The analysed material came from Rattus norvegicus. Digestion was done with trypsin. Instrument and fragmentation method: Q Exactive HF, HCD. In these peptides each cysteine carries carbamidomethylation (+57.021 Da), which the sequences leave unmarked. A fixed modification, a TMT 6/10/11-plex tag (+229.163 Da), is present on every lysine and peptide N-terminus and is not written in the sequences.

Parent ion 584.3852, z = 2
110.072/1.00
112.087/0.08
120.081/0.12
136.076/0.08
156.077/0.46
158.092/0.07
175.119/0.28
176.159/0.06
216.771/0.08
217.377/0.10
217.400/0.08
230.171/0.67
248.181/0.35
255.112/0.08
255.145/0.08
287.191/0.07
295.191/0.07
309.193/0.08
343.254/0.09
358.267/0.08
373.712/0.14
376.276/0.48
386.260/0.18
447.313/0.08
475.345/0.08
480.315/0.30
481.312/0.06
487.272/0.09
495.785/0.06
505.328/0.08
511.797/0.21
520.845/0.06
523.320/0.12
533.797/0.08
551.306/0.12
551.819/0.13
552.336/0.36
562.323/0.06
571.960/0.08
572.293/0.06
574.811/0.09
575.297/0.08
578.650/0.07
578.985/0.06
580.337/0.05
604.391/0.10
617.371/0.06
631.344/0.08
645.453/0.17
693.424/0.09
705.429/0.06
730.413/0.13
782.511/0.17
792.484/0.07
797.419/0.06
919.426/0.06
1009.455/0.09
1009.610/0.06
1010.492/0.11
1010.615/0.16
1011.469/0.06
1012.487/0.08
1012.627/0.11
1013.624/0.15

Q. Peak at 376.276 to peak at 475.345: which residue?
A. Delta = 99.069; match: valine (V) (residue mass 99.068).

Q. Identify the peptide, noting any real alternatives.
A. GVHGLVK - 99%

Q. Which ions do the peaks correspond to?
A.
* 376.276 = y1
* 475.345 = y2
* 645.453 = y4
* 782.511 = y5
* 287.191 = b1
* 386.260 = b2
* 523.320 = b3
* 580.337 = b4
* 693.424 = b5
* 792.484 = b6
* 562.323 = b4-H2O
* 358.267 = a2
* 110.072 = imm. H
* 230.171 = intact tag

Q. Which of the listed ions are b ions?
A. b1, b2, b3, b4, b5 and b6.

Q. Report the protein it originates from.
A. Carboxypeptidase D (Cpd, Q9JHW1), residues 1212 to 1218.

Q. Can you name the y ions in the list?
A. y1, y2, y4 and y5.

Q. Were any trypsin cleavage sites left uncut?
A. None.